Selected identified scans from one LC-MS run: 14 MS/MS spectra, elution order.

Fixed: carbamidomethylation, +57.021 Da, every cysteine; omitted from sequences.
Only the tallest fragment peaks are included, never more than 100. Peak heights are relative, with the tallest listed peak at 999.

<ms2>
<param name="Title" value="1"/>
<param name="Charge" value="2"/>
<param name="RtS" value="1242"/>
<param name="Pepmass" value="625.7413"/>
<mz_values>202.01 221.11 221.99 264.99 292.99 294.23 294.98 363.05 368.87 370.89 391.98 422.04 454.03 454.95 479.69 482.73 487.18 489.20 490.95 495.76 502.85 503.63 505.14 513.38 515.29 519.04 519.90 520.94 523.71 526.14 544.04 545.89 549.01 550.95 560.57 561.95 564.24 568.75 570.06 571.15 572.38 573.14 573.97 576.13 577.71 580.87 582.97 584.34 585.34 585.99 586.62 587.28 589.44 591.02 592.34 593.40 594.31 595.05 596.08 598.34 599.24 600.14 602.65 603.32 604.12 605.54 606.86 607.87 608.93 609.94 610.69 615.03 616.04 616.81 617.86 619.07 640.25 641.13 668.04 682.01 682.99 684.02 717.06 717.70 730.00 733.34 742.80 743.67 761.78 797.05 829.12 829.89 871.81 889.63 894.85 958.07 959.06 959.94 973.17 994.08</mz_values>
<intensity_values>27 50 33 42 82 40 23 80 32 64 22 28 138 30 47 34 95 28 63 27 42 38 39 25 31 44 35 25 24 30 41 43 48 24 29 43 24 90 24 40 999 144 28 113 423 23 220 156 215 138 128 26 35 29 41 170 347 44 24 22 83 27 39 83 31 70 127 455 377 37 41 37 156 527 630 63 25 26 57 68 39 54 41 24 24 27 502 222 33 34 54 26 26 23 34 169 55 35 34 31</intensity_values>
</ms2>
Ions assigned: 454.03 (y3); 582.97 (y4); 682.01 (y5); 829.12 (y6); 958.07 (y7); 292.99 (b2); 422.04 (b3); 568.75 (b4); 668.04 (b5); 797.05 (b6); 550.95 (b4-18); 264.99 (a2); 616.81 (precursor-18^2); 454.95 (y3 M+1); 682.99 (y5 M+1); 959.06 (y7 M+1)
Proposed sequence: YEEM[Oxidation]VECM[Oxidation]K 90%
Precursor error: +1.2 ppm
Explained intensity: 17%

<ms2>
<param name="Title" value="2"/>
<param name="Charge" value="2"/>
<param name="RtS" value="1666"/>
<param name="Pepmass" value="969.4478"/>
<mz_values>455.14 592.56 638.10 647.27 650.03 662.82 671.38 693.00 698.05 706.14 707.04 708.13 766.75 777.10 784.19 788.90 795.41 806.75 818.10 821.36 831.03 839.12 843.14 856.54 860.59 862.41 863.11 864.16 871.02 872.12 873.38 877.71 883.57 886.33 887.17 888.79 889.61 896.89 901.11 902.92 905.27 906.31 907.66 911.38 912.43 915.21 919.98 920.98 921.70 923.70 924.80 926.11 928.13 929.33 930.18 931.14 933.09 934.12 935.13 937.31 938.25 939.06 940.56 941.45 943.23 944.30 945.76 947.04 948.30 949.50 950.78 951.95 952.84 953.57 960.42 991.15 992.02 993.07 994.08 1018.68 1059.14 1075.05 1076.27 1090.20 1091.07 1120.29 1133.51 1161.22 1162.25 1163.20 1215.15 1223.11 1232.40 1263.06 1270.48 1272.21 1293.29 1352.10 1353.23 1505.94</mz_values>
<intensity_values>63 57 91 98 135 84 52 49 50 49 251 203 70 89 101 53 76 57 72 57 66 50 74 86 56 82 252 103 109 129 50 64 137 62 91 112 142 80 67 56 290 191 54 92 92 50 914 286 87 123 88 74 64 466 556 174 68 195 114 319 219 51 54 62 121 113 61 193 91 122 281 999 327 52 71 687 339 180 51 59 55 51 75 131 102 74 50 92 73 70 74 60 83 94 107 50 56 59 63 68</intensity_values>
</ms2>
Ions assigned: 650.03 (y7); 707.04 (y8); 863.11 (y10); 934.12 (y11); 991.15 (y12); 1090.20 (y13); 1161.22 (y14); 777.10 (b7); 947.04 (b9); 1075.05 (b11); 831.03 (b8-17); 930.18 (b9-17); 864.16 (y10 M+1); 931.14 (b9-17 M+1); 935.13 (y11 M+1); 992.02 (y12 M+1); 1091.07 (y13 M+1); 1162.25 (y14 M+1)
Proposed sequence: M[Oxidation]VGENTEAVGAGVGGGTSSNK 99%
Precursor error: +0.7 ppm
Explained intensity: 27%

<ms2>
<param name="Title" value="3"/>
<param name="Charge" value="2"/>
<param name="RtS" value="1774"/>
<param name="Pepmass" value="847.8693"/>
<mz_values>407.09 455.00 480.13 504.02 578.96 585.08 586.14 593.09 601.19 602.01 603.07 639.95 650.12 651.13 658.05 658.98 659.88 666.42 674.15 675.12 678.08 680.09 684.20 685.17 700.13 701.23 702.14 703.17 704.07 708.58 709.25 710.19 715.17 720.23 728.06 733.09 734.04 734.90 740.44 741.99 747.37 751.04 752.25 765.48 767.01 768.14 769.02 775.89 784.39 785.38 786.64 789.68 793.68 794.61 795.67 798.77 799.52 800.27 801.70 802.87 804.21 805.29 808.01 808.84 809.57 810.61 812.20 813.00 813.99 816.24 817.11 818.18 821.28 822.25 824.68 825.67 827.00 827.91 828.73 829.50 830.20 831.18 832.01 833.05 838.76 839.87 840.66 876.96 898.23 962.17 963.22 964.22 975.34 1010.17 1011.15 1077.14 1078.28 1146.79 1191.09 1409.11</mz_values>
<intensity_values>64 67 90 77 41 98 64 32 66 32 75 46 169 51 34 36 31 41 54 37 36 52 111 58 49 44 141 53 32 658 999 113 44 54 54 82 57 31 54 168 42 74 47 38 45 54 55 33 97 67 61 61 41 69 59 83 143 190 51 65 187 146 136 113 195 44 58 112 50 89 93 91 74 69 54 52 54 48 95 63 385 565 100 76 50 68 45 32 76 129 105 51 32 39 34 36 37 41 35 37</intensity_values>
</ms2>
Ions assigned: 407.09 (y3); 709.25 (y13^2); 733.09 (b6); 830.20 (b7); 601.19 (b5-17); 715.17 (b6-18); 602.01 (b5-17 M+1)
Proposed sequence: YDPQNDPNATGDPYK 99%
Precursor error: +1.2 ppm
Explained intensity: 18%

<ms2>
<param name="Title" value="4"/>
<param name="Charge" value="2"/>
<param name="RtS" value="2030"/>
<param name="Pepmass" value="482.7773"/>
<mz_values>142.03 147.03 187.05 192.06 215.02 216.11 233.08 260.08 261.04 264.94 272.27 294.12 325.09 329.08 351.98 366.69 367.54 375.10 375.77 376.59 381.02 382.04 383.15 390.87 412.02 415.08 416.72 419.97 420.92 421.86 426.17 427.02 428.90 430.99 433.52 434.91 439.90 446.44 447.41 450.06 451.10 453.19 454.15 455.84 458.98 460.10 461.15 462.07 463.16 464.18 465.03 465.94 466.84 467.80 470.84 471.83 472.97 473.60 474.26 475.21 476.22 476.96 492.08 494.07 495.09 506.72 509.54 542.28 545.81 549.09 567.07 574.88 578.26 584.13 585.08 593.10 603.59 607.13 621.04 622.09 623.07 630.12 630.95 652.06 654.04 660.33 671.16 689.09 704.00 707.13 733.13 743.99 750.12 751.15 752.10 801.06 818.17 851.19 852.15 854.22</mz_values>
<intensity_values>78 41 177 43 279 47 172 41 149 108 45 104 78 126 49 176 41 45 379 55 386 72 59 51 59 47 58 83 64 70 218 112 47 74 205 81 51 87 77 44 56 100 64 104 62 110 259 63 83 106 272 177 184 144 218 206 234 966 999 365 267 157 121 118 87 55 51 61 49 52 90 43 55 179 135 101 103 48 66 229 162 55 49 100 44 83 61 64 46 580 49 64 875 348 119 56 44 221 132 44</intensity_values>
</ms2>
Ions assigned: 381.02 (y3); 494.07 (y4); 622.09 (y5); 750.12 (y6); 375.77 (y6^2); 851.19 (y7); 426.17 (y7^2); 215.02 (b2); 584.13 (b5); 671.16 (b6); 818.17 (b7); 733.13 (y6-17); 567.07 (b5-17); 654.04 (b6-17); 473.60 (precursor-18^2); 382.04 (y3 M+1); 751.15 (y6 M+1); 852.15 (y7 M+1)
Proposed sequence: ITQQLSFK 90%
Precursor error: +1.2 ppm
Explained intensity: 33%

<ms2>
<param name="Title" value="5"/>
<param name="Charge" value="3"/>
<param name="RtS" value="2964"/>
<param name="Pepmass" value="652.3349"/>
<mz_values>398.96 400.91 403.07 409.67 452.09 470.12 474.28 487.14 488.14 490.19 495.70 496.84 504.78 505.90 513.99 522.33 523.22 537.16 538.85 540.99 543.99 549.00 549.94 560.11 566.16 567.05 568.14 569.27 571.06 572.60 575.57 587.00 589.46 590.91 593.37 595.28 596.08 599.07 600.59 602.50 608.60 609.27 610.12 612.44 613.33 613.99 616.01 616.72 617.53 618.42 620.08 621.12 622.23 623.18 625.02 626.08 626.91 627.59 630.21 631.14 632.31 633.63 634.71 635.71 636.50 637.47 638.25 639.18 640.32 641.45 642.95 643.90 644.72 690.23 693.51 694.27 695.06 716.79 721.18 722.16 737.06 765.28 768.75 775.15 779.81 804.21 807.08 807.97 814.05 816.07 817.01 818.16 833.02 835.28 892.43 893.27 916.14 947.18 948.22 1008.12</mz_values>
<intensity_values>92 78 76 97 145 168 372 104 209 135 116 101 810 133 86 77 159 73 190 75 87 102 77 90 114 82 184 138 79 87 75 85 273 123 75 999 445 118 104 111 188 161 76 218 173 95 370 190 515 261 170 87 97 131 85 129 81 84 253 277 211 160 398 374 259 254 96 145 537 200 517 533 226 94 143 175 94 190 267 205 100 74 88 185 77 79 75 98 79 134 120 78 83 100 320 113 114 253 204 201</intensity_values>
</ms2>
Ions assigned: 504.78 (y9^2); 617.53 (y11^2); 522.33 (b5); 721.18 (b7); 474.28 (b9^2); 566.16 (b11^2); 716.79 (b14^2)
Proposed sequence: TLHGLQAPEPSSTLFNDK 99%
Precursor error: +1.7 ppm
Explained intensity: 13%

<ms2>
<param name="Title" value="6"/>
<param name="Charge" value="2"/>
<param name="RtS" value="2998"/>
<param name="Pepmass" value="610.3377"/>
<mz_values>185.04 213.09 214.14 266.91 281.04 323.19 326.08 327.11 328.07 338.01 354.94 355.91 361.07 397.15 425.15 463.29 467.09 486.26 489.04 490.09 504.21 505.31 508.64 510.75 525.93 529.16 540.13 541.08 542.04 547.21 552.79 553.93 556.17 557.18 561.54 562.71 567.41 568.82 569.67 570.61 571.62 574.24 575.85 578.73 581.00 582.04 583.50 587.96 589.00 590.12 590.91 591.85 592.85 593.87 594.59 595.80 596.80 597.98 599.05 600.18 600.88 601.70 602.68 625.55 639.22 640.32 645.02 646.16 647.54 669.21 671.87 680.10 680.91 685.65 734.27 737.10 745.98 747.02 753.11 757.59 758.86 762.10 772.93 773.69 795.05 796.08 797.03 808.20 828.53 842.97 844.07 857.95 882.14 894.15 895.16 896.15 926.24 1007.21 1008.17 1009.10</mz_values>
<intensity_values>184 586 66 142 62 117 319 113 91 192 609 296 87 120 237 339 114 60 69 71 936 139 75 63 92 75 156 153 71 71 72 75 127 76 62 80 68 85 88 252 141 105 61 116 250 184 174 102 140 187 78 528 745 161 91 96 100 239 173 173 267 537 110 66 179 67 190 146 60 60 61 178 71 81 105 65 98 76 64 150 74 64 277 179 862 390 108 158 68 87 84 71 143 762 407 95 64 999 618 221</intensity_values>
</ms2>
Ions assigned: 338.01 (y2); 467.09 (y3); 581.00 (y4); 680.10 (y5); 795.05 (y6); 894.15 (y7); 1007.21 (y8); 504.21 (y8^2); 213.09 (b2); 326.08 (b3); 425.15 (b4); 540.13 (b5); 639.22 (b6); 753.11 (b7); 882.14 (b8); 185.04 (a2); 397.15 (a4); 640.32 (b6 M+1); 680.91 (y5 M+1); 796.08 (y6 M+1); 895.16 (y7 M+1); 1008.17 (y8 M+1)
Proposed sequence: IVIVDVNEYR 99%
Precursor error: +0.0 ppm
Explained intensity: 41%

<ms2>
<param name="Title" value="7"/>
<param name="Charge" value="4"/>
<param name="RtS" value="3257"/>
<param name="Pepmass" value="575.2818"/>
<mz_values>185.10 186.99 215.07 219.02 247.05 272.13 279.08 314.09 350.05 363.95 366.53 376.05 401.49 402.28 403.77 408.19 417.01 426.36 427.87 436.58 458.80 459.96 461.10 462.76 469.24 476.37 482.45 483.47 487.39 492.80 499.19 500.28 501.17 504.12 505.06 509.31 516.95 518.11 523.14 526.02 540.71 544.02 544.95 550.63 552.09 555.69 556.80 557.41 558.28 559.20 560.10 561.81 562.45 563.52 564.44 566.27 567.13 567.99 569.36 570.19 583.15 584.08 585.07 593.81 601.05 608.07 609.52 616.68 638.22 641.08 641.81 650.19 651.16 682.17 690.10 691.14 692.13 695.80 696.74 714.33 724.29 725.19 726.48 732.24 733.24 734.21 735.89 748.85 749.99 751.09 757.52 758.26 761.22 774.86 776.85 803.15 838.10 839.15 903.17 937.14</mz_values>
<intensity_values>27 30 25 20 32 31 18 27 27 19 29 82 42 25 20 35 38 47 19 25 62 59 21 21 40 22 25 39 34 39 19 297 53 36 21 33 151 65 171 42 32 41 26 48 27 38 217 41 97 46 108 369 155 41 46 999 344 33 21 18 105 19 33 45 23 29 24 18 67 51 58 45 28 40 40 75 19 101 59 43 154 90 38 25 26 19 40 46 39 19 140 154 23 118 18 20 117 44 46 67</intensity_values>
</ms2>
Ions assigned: 583.15 (y5); 500.28 (y9^2); 556.80 (y10^2); 695.80 (y12^2); 516.95 (y14^3); 566.27 (y5-17); 376.05 (b6^2 or y7^2); 724.29 (y13^2 or b12^2); 774.86 (y14^2 or b13^2); 567.13 (y5-17 M+1); 584.08 (y5 M+1)
Proposed sequence: EKYDLTTGDYLFTPAGDVHR 99%
Precursor error: +0.7 ppm
Explained intensity: 38%

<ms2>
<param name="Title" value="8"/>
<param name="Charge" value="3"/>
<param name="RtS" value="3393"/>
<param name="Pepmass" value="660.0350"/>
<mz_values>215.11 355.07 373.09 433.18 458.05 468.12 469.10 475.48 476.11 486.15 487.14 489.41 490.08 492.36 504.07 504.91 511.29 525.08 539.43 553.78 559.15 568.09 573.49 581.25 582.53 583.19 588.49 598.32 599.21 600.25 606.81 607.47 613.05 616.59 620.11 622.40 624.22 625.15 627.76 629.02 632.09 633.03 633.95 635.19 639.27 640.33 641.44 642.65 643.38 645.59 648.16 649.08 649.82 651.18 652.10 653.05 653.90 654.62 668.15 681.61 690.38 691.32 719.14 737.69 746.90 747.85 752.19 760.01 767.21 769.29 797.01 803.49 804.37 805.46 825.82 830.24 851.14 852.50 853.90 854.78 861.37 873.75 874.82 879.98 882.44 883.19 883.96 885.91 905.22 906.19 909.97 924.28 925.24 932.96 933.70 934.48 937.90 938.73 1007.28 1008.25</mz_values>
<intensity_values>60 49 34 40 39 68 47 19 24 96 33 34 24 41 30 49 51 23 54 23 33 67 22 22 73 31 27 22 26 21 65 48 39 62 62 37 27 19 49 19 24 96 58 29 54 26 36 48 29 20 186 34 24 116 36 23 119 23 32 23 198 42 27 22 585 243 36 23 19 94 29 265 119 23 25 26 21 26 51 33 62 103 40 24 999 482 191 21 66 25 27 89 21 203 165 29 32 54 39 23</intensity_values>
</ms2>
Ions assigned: 633.03 (y11^2); 690.38 (y12^2); 746.90 (y13^2); 803.49 (y14^2); 882.44 (y16^2); 932.96 (y17^2); 215.11 (b2); 873.75 (y16-18^2); 924.28 (y17-18^2); 486.15 (b5 or b9^2)
Proposed sequence: ITGTIIDEQPLAIHTIDK 99%
Precursor error: +2.5 ppm
Explained intensity: 37%

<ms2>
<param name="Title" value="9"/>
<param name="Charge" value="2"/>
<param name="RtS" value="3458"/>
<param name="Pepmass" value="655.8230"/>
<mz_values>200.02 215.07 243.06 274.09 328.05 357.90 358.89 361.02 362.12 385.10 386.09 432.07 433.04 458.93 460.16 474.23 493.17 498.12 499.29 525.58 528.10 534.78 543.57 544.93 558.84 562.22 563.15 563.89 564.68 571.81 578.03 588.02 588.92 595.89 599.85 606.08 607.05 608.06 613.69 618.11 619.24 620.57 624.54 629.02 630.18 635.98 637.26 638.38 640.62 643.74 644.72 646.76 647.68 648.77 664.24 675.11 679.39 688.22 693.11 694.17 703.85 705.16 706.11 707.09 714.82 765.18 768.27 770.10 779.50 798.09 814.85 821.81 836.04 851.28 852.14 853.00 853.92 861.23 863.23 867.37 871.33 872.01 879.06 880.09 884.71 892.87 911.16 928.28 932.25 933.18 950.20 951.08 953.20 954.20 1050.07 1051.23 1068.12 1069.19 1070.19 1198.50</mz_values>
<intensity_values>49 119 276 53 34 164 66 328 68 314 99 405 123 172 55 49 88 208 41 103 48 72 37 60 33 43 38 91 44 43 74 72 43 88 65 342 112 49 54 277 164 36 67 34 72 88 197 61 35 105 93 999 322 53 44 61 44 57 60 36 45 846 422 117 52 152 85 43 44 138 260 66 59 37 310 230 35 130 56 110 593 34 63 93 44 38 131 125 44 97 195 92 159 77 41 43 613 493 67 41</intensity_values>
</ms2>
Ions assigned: 274.09 (y2); 361.02 (y3); 432.07 (y4); 618.11 (y5); 705.16 (y6); 852.14 (y7); 953.20 (y8); 1068.12 (y9); 243.06 (b2); 357.90 (b3); 458.93 (b4); 606.08 (b5); 693.11 (b6); 950.20 (b8); 688.22 (y6-17); 1051.23 (y9-17); 525.58 (y9-18^2); 588.02 (b5-18); 675.11 (b6-18); 861.23 (b7-18); 932.25 (b8-18); 215.07 (a2); 578.03 (a5); 646.76 (precursor-18^2); 362.12 (y3 M+1); 433.04 (y4 M+1); 607.05 (b5 M+1); 706.11 (y6 M+1); 951.08 (b8 M+1); 954.20 (y8 M+1); 1069.19 (y9 M+1)
Proposed sequence: IEDTFSWASVR 99%
Precursor error: +0.9 ppm
Explained intensity: 54%

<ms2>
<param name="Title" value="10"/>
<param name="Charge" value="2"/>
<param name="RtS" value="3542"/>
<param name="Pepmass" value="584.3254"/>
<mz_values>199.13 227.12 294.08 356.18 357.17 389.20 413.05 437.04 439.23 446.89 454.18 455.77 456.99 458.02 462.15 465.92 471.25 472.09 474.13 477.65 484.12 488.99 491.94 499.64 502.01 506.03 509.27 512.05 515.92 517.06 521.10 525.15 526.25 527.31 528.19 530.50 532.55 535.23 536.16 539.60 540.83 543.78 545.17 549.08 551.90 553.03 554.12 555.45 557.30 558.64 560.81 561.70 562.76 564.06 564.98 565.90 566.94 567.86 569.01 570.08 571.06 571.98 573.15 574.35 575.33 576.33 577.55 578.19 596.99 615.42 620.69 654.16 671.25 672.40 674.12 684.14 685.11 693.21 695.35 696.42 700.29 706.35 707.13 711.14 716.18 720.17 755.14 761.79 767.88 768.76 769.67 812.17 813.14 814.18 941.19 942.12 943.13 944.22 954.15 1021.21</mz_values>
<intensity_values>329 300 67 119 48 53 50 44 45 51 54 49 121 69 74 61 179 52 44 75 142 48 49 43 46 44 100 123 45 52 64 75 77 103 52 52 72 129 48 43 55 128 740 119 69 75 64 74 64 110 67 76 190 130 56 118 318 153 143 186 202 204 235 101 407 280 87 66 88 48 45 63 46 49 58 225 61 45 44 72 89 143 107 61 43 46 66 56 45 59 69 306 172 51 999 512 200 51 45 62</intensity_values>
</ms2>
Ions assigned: 294.08 (y2); 456.99 (y3); 571.06 (y4); 684.14 (y5); 755.14 (y6); 812.17 (y7); 941.19 (y8); 471.25 (y8^2); 227.12 (b2); 356.18 (b3); 413.05 (b4); 484.12 (b5); 596.99 (b6); 711.14 (b7); 1021.21 (b9); 553.03 (y4-18); 693.21 (b7-18); 199.13 (a2); 575.33 (precursor-18^2); 685.11 (y5 M+1); 813.14 (y7 M+1); 942.12 (y8 M+1)
Proposed sequence: LIEGALNYFK 99%
Precursor error: +2.3 ppm
Explained intensity: 39%

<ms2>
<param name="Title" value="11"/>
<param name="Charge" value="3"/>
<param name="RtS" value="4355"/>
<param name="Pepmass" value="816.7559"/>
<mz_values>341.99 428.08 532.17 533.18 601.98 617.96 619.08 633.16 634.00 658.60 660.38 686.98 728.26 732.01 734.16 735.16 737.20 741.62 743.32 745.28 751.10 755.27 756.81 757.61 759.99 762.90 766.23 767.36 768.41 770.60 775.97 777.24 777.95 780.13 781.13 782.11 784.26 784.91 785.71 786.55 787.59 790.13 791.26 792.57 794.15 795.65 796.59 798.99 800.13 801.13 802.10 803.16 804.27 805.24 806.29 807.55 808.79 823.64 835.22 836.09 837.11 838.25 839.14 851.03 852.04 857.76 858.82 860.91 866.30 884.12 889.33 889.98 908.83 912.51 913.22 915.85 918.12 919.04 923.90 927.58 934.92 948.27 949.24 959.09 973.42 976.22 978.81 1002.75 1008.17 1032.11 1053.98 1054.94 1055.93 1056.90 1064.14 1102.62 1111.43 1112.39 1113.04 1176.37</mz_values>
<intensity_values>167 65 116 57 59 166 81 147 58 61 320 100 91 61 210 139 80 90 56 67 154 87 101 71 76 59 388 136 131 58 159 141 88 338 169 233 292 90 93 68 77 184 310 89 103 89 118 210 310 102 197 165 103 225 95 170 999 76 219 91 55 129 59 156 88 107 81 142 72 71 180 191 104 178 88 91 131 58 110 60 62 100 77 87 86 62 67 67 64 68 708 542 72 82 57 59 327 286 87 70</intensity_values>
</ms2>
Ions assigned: 532.17 (y4); 633.16 (y5); 734.16 (y6); 835.22 (y7); 948.27 (y8); 923.90 (y17^2); 1053.98 (y19^2); 1111.43 (y20^2); 341.99 (b3); 601.98 (b5); 802.10 (b7); 686.98 (b12^2); 807.55 (b15^2); 857.76 (b16^2); 959.09 (b18^2); 634.00 (y5 M+1); 836.09 (y7 M+1); 949.24 (y8 M+1)
Proposed sequence: PEDPYAERPLFGGALTTTFPLR 99%
Precursor error: -1.1 ppm
Explained intensity: 21%

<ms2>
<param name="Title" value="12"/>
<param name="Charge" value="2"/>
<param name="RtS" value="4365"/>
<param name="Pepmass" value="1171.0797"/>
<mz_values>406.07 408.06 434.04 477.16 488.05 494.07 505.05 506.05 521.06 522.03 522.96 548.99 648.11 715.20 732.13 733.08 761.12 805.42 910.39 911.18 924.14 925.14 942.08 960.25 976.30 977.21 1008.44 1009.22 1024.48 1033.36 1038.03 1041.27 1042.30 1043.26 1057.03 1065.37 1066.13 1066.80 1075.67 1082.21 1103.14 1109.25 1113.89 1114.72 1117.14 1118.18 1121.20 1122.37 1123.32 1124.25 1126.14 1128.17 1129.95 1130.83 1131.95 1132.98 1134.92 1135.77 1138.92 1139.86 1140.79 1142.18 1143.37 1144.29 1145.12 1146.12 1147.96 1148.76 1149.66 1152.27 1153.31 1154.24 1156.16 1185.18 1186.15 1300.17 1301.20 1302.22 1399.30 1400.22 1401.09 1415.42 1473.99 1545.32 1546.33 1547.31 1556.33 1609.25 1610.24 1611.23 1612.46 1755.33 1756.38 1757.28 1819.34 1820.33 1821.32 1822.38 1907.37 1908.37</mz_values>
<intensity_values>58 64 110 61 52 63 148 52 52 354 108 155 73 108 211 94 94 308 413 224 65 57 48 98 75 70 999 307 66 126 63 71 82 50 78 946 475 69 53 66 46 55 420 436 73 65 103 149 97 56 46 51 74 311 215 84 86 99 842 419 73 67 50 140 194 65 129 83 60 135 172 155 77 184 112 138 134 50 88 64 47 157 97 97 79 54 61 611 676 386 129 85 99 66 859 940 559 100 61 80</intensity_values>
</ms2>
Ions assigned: 434.04 (y4); 548.99 (y5); 648.11 (y6); 761.12 (y7); 1185.18 (y10); 1300.17 (y11); 1399.30 (y12); 805.42 (y14^2); 910.39 (y16^2); 960.25 (y17^2); 1008.44 (y18^2); 1065.37 (y19^2); 1113.89 (y20^2); 522.03 (b5); 732.13 (b7); 1041.27 (b10); 406.07 (b4-17); 505.05 (b5-17); 715.20 (b7-17); 1024.48 (b10-17); 494.07 (a5); 506.05 (b5-17 M+1); 522.96 (b5 M+1); 733.08 (b7 M+1); 1186.15 (y10 M+1); 1301.20 (y11 M+1); 1400.22 (y12 M+1)
Proposed sequence: NPNPVPIPLVDM[Oxidation]NYLVDSDGR 99%
Precursor error: +1.2 ppm
Explained intensity: 32%

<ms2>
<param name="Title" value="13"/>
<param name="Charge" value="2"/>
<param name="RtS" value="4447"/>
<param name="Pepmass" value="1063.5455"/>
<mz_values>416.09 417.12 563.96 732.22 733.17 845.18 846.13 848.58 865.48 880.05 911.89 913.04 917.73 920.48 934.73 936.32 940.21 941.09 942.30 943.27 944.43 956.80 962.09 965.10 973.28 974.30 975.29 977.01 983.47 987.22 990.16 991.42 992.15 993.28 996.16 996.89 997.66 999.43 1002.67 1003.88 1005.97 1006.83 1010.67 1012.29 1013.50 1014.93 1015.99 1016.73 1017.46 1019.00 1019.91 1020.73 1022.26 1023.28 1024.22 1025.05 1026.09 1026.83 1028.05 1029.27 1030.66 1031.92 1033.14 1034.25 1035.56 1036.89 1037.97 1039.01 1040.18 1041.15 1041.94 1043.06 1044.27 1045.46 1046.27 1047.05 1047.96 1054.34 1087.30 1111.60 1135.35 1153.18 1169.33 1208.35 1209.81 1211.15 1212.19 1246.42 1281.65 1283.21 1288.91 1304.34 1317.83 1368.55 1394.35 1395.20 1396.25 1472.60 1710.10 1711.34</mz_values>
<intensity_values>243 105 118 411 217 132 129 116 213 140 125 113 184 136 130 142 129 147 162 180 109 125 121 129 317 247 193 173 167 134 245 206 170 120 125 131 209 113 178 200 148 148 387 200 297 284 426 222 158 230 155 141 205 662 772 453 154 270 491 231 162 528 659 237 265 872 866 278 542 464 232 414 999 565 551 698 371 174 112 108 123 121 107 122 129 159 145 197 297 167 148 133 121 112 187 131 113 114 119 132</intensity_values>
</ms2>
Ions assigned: 416.09 (y4); 732.22 (y7); 845.18 (y8); 973.28 (y10); 1246.42 (y12); 1028.05 (y19^2); 880.05 (b8); 1040.18 (b9); 1153.18 (b10); 1394.35 (b13); 1022.26 (b9-18); 1023.28 (b9-17); 1135.35 (b10-18); 1012.29 (a9); 1054.34 (precursor-18^2); 733.17 (y7 M+1); 974.30 (y10 M+1); 1395.20 (b13 M+1)
Proposed sequence: AVSYM[Oxidation]IAQCLGAICGVGLVK 90%
Precursor error: +1.4 ppm
Explained intensity: 19%

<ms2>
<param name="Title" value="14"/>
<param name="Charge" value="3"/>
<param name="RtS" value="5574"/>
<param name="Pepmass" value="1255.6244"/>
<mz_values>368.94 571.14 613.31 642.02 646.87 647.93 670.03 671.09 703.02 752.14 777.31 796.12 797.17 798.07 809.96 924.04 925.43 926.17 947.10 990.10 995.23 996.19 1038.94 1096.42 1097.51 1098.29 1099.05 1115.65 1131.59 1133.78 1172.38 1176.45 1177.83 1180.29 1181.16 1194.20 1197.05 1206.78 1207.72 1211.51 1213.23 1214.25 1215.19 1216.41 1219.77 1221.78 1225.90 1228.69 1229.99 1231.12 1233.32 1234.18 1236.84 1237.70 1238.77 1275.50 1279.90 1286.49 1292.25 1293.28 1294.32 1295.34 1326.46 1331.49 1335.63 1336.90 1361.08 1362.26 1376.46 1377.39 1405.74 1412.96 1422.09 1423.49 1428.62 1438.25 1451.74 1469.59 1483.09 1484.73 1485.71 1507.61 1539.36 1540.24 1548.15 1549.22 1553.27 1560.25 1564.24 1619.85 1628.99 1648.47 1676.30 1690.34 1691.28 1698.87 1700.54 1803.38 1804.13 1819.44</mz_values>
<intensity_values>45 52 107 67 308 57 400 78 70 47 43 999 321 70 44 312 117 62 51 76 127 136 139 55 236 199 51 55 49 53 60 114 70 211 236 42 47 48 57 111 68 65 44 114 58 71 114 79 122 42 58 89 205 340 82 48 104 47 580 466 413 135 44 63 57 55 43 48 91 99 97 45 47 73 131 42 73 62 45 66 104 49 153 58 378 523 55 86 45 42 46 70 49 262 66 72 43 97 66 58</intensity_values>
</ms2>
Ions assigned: 368.94 (y3); 571.14 (y5); 796.12 (y8); 924.04 (y9); 995.23 (y10); 1292.25 (y13); 1548.15 (y28^2); 670.03 (b7); 1194.20 (b11); 1180.29 (b21^2); 1376.46 (b25-18^2); 646.87 (y13^2 or b12^2); 1236.84 (b22^2 or y23^2); 671.09 (b7 M+1); 797.17 (y8 M+1)
Proposed sequence: AVEAEGIPYTYVSSNYFASYFLPSLAQPGATTPPR 90%
Precursor error: +2.8 ppm
Explained intensity: 34%

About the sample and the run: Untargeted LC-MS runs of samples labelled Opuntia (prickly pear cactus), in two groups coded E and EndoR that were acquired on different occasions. Protein digestion was performed with trypsin. Fragmentation mode: CID. Fragments were measured at unit resolution, so match them within 0.5 m/z.